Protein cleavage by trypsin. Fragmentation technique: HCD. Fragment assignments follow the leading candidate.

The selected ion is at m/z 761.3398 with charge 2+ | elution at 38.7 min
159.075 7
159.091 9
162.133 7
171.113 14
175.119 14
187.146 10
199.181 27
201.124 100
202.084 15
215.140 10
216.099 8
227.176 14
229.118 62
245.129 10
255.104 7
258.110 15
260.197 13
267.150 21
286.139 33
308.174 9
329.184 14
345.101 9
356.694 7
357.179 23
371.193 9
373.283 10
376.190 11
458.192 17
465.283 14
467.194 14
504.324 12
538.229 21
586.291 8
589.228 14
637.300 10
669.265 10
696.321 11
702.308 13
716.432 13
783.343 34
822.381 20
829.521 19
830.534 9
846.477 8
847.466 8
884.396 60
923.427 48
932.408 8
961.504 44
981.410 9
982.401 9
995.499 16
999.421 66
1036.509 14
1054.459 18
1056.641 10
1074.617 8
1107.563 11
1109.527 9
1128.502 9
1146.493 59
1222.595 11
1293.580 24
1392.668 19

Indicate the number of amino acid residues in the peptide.
A total of 12 residues.

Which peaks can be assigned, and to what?
y(1): 175.119
y(5): 696.321
y(6): 783.343
y(7): 884.396
y(8): 999.421
y(9): 1146.493
y(10): 1293.580
b(2): 229.118
b(3): 376.190
y(8)-H2O: 981.410
y(8)-NH3: 982.401
a(2): 201.124

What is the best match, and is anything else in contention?
DLFFDTSFNMER
How sure: 99%
Competing matches: none

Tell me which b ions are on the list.
b2 and b3.

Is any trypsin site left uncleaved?
Missed cleavages: none.

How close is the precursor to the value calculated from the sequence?
Calculated m/z: 761.3376; error: +2.9 ppm.